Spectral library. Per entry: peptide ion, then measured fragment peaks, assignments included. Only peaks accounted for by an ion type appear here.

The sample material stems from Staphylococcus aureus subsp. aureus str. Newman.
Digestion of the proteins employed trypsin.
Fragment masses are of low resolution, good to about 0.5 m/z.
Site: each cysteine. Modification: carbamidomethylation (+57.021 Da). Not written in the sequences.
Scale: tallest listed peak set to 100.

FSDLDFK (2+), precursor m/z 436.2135
207.04   22 = a2
235.09   20 = b2
294.16   61 = y2
332.15   5 = b3-H2O
350.02   10 = b3
427.20   50 = p-H2O++
522.47   23 = y4
523.40   9 = y4 iso1
578.27   50 = b5
637.34   100 = y5
724.40   53 = y6
Conf.: 0.99